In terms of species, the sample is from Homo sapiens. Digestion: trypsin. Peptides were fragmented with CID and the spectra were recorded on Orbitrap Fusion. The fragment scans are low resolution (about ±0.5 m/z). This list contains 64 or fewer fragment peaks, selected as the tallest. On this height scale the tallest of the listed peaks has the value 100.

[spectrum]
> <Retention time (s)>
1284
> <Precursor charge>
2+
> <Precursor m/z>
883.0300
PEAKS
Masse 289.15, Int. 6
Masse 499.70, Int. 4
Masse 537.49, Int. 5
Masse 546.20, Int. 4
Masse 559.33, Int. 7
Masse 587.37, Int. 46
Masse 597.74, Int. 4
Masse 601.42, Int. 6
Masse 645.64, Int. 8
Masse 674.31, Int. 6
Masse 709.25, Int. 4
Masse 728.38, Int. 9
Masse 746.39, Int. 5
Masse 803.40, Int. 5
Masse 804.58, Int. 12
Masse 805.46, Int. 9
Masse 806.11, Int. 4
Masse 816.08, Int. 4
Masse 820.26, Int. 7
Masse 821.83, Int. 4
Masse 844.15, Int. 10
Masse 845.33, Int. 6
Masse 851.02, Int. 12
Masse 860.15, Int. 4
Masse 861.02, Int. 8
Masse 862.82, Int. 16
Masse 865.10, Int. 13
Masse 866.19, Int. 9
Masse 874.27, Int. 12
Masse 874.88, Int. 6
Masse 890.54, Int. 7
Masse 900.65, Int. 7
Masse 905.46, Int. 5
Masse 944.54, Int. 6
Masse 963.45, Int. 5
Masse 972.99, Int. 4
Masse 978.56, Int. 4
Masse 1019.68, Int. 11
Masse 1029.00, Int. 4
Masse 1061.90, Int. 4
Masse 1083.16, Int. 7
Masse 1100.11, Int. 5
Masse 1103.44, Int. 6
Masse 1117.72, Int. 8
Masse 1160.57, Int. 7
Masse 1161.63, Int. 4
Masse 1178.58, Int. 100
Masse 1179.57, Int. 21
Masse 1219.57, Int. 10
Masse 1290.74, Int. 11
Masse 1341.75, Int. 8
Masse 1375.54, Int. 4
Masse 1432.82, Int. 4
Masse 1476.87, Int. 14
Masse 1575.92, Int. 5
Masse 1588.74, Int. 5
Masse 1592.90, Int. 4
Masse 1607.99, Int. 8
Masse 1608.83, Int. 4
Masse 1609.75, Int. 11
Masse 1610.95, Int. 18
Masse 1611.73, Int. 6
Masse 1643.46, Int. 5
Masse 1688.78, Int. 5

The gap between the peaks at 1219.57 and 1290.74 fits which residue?
That is a gap of 71.17, so it matches alanine (A) (residue mass 71.04).

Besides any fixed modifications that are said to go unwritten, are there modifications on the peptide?
Yes, this peptide has a TMT 6/10/11-plex tag on the N-terminus and a TMT 6/10/11-plex tag on K1.

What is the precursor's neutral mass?
The neutral mass is 1764.045 Da, from (m/z − 1.00728) × 2.

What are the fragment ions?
{"y2 +NR": 289.15, "y5 +AGE": 546.20, "y7 +TV": 746.39, "y9 +VV": 944.54, "y11 +PH": 1178.58, "b1 +(tmt)-K(tmt)": 587.37, "b5": 1019.68, "b7 +TV": 1219.57, "b8 +A": 1290.74, "b10 +GE": 1476.87, "y7-H2O": 728.38, "y11-H2O": 1160.57, "b3-H2O": 803.40, "b3-NH3": 804.58, "a1": 559.33, "parent-H2O++": 874.27, "y11 isotope": 1179.57}

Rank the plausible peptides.
(tmt)-K(tmt)PHVVTVAGENR
Confidence: 0.99

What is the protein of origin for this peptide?
Transcription elongation factor SPT6 (SUPT6H, Q7KZ85), residues 844 to 855.

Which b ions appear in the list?
b1, b5, b7, b8 and b10.